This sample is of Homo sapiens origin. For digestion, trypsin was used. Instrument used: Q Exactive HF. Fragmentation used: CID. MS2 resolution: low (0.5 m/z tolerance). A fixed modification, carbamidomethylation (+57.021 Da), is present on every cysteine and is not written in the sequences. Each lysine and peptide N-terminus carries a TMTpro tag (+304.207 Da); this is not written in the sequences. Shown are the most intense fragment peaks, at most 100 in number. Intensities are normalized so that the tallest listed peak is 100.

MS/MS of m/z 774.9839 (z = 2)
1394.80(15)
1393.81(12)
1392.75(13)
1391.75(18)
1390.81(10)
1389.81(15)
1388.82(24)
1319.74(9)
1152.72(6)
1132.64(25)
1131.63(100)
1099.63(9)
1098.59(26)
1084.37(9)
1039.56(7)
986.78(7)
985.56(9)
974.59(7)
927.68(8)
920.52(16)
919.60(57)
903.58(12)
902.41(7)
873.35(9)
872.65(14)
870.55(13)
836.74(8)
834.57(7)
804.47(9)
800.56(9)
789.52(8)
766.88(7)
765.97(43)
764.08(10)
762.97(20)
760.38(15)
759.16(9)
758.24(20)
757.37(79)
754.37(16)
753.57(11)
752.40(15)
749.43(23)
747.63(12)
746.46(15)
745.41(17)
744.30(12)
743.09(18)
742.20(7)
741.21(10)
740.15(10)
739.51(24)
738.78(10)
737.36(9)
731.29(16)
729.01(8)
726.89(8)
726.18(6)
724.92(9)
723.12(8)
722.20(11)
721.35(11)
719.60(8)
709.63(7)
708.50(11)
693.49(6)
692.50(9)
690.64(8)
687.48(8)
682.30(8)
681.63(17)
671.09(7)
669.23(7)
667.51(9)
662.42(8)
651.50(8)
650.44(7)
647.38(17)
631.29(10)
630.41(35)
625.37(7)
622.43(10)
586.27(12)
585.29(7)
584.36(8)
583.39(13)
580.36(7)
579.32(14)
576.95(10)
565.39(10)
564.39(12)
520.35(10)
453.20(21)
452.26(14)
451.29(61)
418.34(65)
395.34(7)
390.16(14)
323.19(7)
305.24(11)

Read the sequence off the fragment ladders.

The 2+ precursor ion, m/z 774.9839, has neutral mass 1547.953 Da.

y series, reading in from the C-terminus, initial value water plus a proton (19.018):
y1 451.29: +432.27 = K(+304.21)
y2 564.39: +113.10 = L/I
y3 692.50: +128.11 = Q
y4 749.43: +56.93 = G
y6 919.60: +170.17 = a gap that may be A + V, or G + L/I (this step gives no order)
y8 1131.63: +212.03 = a gap that may be D + P, or L/I + V (this step gives no order)
From the last y ion to the whole peptide (MH+): 417.33 = L/I with the terminal +304.21

The b-ion series, read from the N-terminus, with a start of 1.007 (one proton):
b1 418.34: +417.33 = L/I with the terminal +304.21
b3 630.41: +212.07 = a gap that may be D + P, or L/I + V (this step gives no order)
b4 687.48: +57.07 = G
b5 800.56: +113.08 = L/I
b7 985.56: +185.00 = a gap that may be A + N, or G + Q (this step gives no order)
b8 1098.59: +113.03 = L/I
Remaining mass between the last b ion and MH+ - H2O: 432.36 = K(+304.21)

The steps fix L<gap 212.07>GLGQLK, where a mass stands for residues that they leave open. Any L could be I.

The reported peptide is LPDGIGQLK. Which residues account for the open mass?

PD weighs 212.080, for the gap of 212.07.
The whole peptide comes to 1547.953 Da, against 1547.953 measured.

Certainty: 99%
Peaks accounted for:
418.34 b1
451.29 y1
452.26 y1 iso1
564.39 y2
630.41 b3
631.29 b3 iso1
669.23 b4-18
687.48 b4
692.50 y3
749.43 y4
765.97 p-18^2+
800.56 b5
919.60 y6
920.52 y6 iso1
985.56 b7
1098.59 b8
1099.63 b8 iso1
1131.63 y8
1132.64 y8 iso1